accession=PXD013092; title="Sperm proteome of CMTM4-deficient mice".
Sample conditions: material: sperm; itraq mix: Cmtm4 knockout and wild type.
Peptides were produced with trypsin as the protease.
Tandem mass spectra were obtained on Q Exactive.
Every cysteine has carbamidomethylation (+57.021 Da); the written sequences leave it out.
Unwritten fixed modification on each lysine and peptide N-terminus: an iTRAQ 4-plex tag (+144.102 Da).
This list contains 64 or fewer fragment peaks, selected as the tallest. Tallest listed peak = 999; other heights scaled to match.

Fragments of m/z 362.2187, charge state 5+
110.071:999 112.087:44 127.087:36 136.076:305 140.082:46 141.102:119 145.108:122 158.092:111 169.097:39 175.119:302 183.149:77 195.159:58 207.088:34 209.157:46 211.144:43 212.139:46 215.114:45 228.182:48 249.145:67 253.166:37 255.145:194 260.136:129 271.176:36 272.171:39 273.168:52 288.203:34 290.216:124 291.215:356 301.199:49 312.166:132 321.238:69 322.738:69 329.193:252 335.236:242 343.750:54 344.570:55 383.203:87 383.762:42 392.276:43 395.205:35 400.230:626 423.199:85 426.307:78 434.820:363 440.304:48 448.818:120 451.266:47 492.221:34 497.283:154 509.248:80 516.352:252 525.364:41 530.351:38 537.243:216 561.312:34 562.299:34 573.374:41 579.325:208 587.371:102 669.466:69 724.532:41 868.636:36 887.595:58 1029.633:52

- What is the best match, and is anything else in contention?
  1. KLRPLYNHPAGPR (prob. 99%)

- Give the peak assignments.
  175.119 -> y1, 272.171 -> y2, 329.193 -> y3, 400.230 -> y4, 497.283 -> y5, 249.145 -> y5++, 209.157 -> b1++, 343.750 -> b3++, 392.276 -> b4++, 448.818 -> b5++, 530.351 -> b6++, 587.371 -> b7++, 158.092 -> y1-NH3, 255.145 -> y2-NH3, 312.166 -> y3-NH3, 383.203 -> y4-NH3, 669.466 -> b3-NH3, 335.236 -> b3-NH3++, 383.762 -> b4-NH3++, 440.304 -> b5-NH3++, 141.102 -> int PA-CO, 169.097 -> int PA, 183.149 -> int PL-CO, 211.144 -> int PL, 110.071 -> immonium H, 112.087 -> immonium R-NH3, 136.076 -> immonium Y, 145.108 -> intact tag

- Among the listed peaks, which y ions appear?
  y1, y2, y3, y4 and y5.

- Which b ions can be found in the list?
  b1, b3, b4, b5, b6 and b7.

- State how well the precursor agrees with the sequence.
  Theoretical m/z 362.2197; mass error -2.7 ppm.